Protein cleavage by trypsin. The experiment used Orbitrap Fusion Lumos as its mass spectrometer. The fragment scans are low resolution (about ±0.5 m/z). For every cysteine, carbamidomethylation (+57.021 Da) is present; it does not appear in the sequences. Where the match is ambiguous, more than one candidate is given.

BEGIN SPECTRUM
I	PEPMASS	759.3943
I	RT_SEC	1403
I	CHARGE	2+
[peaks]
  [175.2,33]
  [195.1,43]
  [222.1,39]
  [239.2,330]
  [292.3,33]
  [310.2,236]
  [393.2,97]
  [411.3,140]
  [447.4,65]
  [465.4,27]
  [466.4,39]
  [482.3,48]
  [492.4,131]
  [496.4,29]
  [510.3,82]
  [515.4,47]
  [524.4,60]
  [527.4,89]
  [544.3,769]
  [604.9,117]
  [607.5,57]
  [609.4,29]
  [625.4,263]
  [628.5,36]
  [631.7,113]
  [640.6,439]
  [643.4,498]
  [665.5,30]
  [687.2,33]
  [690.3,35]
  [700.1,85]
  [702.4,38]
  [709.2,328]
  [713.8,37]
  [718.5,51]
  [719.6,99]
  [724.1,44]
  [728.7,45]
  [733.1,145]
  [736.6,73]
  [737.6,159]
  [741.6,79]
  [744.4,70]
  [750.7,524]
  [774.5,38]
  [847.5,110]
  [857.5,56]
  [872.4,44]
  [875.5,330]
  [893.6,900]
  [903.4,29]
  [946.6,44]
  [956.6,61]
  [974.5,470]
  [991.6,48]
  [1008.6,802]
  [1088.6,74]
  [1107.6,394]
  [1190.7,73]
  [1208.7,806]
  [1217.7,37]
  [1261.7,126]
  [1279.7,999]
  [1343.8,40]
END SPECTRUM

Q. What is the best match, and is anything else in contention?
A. {"THATVDHIVPTGNR": "very high"}

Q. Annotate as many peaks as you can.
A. 175.2 y1 | 222.1 b2-17 | 239.2 b2 | 292.3 b3-18 | 310.2 b3 | 393.2 b4-18 | 411.3 b4 | 482.3 a5 | 492.4 b5-18 | 510.3 b5 | 527.4 y5-17 or b10-18^2+ | 544.3 y5 | 604.9 y11^2+ | 607.5 b6-18 | 625.4 b6 | 640.6 y12^2+ | 643.4 y6 | 700.1 y13-18^2+ | 709.2 y13^2+ | 744.4 b7-18 | 750.7 p-18^2+ | 847.5 a8 | 857.5 b8-18 | 875.5 b8 | 893.6 y8 | 946.6 a9 | 956.6 b9-18 | 974.5 b9 | 991.6 y9-17 | 1008.6 y9 | 1107.6 y10 | 1190.7 y11-18 | 1208.7 y11 | 1261.7 y12-18 | 1279.7 y12 | 1343.8 b13

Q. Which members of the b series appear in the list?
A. b2, b3, b4, b5, b6, b8, b9 and b13.

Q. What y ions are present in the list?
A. y1, y5, y6, y8, y9, y10, y11, y12 and y13.

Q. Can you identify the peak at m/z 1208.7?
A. m/z 1208.7 = y11; the last 11 residues (TVDHIVPTGNR), charge 1+.

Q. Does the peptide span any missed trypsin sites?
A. There are none.